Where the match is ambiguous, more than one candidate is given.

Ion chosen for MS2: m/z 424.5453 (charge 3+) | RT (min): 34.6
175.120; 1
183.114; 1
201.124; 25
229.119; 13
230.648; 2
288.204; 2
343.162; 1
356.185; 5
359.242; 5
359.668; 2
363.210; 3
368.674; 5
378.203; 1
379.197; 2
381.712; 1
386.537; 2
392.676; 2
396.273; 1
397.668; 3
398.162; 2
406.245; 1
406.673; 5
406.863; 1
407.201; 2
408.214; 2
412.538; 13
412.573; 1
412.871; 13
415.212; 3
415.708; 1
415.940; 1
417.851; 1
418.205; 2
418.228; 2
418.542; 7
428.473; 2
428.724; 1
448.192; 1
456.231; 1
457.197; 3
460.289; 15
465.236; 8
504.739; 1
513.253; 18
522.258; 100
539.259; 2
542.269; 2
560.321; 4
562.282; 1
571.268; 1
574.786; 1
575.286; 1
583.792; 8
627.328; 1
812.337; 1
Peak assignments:
m/z 175.12: y1 +R
m/z 288.20: y2 +I
m/z 359.24: y3 +A
m/z 460.29: y4 +T
m/z 230.65: y4²⁺
m/z 408.21: y7²⁺ +HSM
m/z 465.24: y8²⁺ +N
m/z 522.26: y9²⁺ +N
m/z 229.12: b2 +DL
m/z 343.16: b3 +N
m/z 812.34: b7
m/z 406.67: b7²⁺
m/z 456.23: y8-H2O²⁺
m/z 513.25: y9-H2O²⁺
m/z 397.67: b7-H2O²⁺
m/z 398.16: b7-NH3²⁺
m/z 448.19: b8-H2O²⁺
m/z 201.12: a2
m/z 418.54: p-H2O³⁺
Best match: DLNNHSMTAIR
P(correct): 99%
Chemical formula: C51H86N18O18S
Matched intensity: 69%
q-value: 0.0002
Species: Mus musculus
Residues whose order the peaks leave open: D1-L2, H5-M7

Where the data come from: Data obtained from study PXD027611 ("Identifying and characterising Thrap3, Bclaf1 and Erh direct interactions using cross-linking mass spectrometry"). The biological material was derived from Mus musculus. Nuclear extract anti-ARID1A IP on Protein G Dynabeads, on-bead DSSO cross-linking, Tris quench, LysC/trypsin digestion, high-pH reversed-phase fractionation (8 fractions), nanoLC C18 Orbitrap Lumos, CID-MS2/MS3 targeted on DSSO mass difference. The peptides result from digestion with trypsin. Acquired on Orbitrap Fusion Lumos with CID.